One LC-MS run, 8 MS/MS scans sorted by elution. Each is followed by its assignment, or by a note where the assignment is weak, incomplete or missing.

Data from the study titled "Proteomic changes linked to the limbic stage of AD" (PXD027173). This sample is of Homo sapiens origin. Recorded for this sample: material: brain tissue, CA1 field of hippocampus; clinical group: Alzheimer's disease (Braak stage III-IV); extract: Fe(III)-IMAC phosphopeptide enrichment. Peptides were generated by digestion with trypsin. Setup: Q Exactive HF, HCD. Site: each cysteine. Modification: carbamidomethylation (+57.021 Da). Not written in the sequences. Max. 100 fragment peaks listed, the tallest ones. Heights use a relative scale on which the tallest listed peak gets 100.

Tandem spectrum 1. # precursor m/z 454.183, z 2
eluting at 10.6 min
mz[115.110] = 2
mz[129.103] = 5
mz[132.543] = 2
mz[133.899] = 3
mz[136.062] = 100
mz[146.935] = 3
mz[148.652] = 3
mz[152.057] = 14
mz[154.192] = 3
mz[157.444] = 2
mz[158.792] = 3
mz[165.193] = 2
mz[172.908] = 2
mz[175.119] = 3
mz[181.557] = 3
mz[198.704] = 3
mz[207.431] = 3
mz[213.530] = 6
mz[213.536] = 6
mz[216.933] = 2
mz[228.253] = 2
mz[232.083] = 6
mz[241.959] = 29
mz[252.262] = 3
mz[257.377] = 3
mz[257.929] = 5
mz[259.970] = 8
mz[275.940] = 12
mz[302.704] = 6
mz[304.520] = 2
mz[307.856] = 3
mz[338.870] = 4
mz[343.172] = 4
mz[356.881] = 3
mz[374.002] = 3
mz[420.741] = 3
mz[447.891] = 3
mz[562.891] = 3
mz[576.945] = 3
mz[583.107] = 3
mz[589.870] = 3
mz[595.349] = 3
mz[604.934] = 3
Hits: no confident match

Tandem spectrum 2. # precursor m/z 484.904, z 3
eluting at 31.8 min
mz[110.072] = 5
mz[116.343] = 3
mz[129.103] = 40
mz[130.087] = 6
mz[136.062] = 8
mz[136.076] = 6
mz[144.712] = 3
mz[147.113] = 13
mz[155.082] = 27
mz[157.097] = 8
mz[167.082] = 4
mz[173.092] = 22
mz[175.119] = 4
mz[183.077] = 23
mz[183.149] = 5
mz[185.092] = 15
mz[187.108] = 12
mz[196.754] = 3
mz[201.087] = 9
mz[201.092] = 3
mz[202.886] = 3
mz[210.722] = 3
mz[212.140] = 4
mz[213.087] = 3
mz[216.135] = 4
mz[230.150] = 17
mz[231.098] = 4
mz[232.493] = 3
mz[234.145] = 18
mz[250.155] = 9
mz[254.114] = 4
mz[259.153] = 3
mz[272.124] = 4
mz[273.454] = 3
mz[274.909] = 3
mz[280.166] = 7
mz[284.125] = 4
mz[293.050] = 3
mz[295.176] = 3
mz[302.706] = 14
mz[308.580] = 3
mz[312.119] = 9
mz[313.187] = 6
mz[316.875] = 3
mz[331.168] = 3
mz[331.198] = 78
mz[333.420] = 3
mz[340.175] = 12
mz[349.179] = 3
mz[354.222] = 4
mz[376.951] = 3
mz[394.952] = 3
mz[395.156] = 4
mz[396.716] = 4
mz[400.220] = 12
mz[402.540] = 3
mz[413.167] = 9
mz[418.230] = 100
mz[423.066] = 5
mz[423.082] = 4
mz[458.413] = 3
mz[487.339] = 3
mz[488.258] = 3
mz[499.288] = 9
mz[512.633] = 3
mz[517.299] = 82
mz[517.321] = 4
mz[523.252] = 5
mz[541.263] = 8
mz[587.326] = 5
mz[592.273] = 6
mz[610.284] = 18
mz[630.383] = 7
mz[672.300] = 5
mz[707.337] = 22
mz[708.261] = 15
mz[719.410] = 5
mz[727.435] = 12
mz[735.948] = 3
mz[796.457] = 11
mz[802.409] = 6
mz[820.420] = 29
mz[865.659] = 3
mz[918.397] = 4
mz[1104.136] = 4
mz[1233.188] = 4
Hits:
- EAETKS[Phospho]PLVSPSK | moderate, 70%
- EAET[Phospho]KSPLVSPSK | very low, 30%
Positional isomers that this scan does not fully resolve.
Protein: Beta-adducin (ADD2, P35612)
Peak labels (best match): [(129.103, "y1-H2O"), (130.087, "y1-NH3"), (147.113, "y1"), (157.097, "y3-H2O(2+)"), (167.082, "int SP-H2O"), (173.092, "a2"), (183.077, "b2-H2O"), (185.092, "int SP"), (187.108, "int VS"), (201.087, "b2"), (212.140, "int TK-H2O"), (213.087, "int ET-H2O"), (216.135, "y2-H2O"), (230.150, "int TK"), (231.098, "int ET"), (234.145, "y2"), (254.114, "int SPS-H2O"), (259.153, "y5(2+)"), (272.124, "int SPS"), (312.119, "b3-H2O"), (313.187, "y3-H2O"), (331.198, "y3"), (400.220, "y4-H2O"), (413.167, "b4-H2O"), (418.230, "y4"), (499.288, "y5-H2O"), (517.299, "y5"), (541.263, "b5-H2O"), (610.284, "b11(2+)"), (630.383, "y6"), (708.261, "b6-H2O"), (727.435, "y7"), (796.457, "y8-H3PO4"), (918.397, "b8-H2O")]

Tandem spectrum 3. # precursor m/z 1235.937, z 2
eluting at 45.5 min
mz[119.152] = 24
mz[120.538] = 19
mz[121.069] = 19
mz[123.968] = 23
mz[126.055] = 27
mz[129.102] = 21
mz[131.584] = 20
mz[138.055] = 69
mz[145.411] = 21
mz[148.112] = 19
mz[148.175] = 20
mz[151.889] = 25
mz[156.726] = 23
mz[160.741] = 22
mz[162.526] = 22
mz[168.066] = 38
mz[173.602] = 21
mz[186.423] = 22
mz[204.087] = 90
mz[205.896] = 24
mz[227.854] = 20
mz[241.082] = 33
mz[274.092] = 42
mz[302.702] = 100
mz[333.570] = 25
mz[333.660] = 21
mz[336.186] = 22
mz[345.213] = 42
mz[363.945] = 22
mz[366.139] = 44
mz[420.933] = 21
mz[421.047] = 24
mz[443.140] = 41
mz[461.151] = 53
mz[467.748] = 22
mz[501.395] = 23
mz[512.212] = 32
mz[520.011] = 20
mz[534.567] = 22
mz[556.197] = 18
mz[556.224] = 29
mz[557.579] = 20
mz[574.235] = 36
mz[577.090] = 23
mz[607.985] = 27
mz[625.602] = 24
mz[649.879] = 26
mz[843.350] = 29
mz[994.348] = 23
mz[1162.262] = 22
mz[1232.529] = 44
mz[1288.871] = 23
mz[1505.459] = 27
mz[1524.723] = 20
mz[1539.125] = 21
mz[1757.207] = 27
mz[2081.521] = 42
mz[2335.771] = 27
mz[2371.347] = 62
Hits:
- EESDIDQNQS[Phospho]DDGDTETS[Phospho]PTK | moderate, 80%
Peak labels: [(129.102, "y1-H2O"), (241.082, "b2-H2O"), (345.213, "y3"), (443.140, "b4-H2O"), (461.151, "b4"), (512.212, "y4"), (556.224, "b5-H2O"), (574.235, "b5"), (843.350, "y7")]

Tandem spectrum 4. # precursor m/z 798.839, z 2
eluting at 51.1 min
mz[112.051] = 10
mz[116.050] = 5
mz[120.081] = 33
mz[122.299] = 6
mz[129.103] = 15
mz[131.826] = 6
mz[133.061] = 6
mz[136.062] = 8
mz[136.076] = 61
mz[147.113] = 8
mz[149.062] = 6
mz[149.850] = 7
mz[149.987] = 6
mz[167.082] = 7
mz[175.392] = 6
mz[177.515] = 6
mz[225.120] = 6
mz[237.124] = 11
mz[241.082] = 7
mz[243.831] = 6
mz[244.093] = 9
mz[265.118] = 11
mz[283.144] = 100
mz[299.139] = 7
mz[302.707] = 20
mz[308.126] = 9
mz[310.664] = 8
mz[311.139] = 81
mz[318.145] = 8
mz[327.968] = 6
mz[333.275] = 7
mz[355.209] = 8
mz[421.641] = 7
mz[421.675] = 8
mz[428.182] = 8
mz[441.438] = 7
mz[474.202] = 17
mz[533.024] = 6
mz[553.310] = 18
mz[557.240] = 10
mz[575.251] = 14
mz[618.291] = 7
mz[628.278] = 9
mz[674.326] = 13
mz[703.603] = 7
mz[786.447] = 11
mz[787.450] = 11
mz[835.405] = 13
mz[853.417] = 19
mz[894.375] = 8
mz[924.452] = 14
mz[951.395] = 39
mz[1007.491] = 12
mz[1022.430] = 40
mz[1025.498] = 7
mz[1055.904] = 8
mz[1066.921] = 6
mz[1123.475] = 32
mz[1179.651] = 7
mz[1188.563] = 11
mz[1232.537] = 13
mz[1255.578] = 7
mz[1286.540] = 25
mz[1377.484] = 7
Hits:
- FYYTAGSSS[Phospho]PTHAK | moderate, 70%
- FYYTAGSS[Phospho]SPTHAK | very low, 15%
- FYYTAGS[Phospho]SSPTHAK | very low, 10%
Positional isomers that this scan does not fully resolve.
Protein: Claudin-11 (CLDN11, O75508)
Peak labels (best match): [(120.081, "Imm-F"), (129.103, "y1-H2O"), (136.076, "Imm-Y"), (147.113, "y1"), (237.124, "int YT-CO"), (265.118, "int YT"), (283.144, "a2"), (311.139, "b2"), (355.209, "y3"), (428.182, "int YYT"), (474.202, "b3"), (553.310, "y5"), (557.240, "b4-H2O"), (575.251, "b4"), (628.278, "b5-H2O"), (853.417, "y9-H3PO4"), (894.375, "y8"), (924.452, "y10-H3PO4"), (951.395, "y9"), (1022.430, "y10"), (1025.498, "y11-H3PO4"), (1123.475, "y11"), (1188.563, "y12-H3PO4"), (1286.540, "y12")]

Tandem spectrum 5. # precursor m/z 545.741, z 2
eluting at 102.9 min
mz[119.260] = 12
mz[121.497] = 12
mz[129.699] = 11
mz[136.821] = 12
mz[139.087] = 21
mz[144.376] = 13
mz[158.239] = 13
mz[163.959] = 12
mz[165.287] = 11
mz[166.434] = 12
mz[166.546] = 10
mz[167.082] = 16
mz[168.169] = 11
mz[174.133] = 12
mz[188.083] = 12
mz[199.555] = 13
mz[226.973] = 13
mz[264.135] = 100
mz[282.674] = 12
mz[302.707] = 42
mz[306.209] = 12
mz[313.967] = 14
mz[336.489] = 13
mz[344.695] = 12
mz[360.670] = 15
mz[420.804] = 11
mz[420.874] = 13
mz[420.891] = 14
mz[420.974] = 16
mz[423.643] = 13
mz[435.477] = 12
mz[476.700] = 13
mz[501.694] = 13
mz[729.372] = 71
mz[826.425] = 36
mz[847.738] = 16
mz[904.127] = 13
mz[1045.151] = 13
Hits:
- S[Phospho]PPPFFYR | moderate, 70%
Peak labels: [(167.082, "b2-H3PO4"), (264.135, "b3-H3PO4"), (729.372, "y5"), (826.425, "y6")]

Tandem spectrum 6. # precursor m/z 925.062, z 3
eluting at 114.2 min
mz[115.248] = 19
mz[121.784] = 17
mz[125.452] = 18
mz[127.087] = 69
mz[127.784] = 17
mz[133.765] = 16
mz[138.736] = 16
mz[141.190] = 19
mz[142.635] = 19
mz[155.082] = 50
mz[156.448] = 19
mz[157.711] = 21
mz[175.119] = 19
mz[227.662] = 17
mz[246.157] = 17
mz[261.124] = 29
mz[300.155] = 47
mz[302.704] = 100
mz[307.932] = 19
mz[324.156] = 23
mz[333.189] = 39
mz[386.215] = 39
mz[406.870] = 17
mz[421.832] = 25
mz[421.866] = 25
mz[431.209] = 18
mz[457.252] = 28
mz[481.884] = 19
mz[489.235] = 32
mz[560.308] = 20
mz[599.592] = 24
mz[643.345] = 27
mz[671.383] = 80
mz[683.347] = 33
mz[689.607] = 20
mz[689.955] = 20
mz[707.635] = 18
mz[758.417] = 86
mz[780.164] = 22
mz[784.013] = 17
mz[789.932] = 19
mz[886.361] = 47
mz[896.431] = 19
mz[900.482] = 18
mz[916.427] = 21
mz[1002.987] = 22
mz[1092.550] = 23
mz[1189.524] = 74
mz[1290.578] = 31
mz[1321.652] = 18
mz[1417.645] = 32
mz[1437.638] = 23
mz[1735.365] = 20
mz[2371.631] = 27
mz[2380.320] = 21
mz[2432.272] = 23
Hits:
- GPPEGS[Phospho]ETM[Oxidation]PYIDESPTMSPQLSAR | very low, 35%
- GPPEGSETM[Oxidation]PYIDES[Phospho]PTMSPQLSAR | very low, 30%
- GPPEGSET[Phospho]M[Oxidation]PYIDESPTMSPQLSAR | very low, 15%
Positional isomers that this scan does not fully resolve.
Peak labels (best match): [(127.087, "a2"), (155.082, "b2"), (175.119, "y1"), (246.157, "y2"), (324.156, "int PPE"), (333.189, "y3"), (489.235, "int PYID"), (671.383, "y6"), (758.417, "y7"), (896.431, "y16(2+)")]

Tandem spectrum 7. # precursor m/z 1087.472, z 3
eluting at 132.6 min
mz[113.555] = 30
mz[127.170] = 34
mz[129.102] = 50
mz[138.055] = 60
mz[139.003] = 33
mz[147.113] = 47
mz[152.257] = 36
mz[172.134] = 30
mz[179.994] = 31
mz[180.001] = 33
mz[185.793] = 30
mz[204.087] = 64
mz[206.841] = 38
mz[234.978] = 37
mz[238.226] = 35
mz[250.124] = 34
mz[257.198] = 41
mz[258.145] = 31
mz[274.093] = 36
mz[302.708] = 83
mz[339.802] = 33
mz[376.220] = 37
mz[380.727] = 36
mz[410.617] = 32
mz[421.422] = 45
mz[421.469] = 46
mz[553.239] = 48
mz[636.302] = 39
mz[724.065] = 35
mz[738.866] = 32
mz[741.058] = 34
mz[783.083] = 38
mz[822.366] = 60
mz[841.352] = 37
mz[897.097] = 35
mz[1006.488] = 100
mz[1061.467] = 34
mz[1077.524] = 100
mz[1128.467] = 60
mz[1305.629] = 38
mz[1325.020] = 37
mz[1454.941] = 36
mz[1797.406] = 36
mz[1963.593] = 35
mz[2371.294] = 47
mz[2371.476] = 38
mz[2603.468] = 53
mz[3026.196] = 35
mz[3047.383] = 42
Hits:
- KKS[Phospho]EPSS[Phospho]PDHGSSTIEQDLAALDAEMTQK | very low, 30%
- KKSEPS[Phospho]S[Phospho]PDHGSSTIEQDLAALDAEMTQK | very low, 10%
- KKS[Phospho]EPSSPDHGS[Phospho]STIEQDLAALDAEMTQK | very low, 5%
- KKS[Phospho]EPSSPDHGSS[Phospho]TIEQDLAALDAEMTQK | very low, 5%
Positional isomers that this scan does not fully resolve.
Peak labels (best match): [(129.102, "b2(2+)"), (147.113, "y1"), (204.087, "b3-NH3(2+)"), (257.198, "b2"), (258.145, "y2-NH3"), (376.220, "y3"), (553.239, "b4"), (636.302, "y5"), (822.366, "y7"), (1006.488, "y9"), (1077.524, "y10"), (1305.629, "y12")]

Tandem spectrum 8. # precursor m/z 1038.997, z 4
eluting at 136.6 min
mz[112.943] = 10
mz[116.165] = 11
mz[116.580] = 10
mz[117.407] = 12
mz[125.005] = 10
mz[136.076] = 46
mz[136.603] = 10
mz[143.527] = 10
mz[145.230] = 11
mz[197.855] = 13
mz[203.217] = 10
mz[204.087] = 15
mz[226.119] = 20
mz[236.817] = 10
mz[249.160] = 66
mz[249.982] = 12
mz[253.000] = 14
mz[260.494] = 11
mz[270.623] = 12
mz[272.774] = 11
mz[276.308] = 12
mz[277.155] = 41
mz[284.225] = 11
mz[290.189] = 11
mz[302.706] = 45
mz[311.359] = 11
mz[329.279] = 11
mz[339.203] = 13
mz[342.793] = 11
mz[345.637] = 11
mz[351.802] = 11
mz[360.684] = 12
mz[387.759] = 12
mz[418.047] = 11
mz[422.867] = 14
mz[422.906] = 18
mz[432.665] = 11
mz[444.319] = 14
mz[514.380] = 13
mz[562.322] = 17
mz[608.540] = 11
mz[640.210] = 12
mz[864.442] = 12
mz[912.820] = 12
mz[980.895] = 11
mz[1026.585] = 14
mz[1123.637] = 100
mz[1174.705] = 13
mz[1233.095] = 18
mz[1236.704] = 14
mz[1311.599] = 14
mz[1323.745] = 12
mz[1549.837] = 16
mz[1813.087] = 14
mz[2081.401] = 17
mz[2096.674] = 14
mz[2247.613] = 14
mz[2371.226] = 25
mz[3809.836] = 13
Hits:
- YLPGAITS[Phospho]PDEHILTPDSSFSKS[Phospho]PESLPGPALEDIAIK | very low, 20%
- YLPGAITS[Phospho]PDEHILTPDSS[Phospho]FSKSPESLPGPALEDIAIK | very low, 5%
- YLPGAITS[Phospho]PDEHILTPDSSFS[Phospho]KSPESLPGPALEDIAIK | very low, 5%
- YLPGAITS[Phospho]PDEHILTPDS[Phospho]SFSKSPESLPGPALEDIAIK | very low, 5%
Positional isomers that this scan does not fully resolve.
Peak labels (best match): [(136.076, "Imm-Y"), (226.119, "int PGA"), (249.160, "a2"), (277.155, "b2"), (339.203, "int LPGA"), (444.319, "y4"), (562.322, "y11(2+)"), (1026.585, "y10"), (1123.637, "y11"), (1233.095, "y23(2+)"), (1323.745, "y13"), (1549.837, "y15")]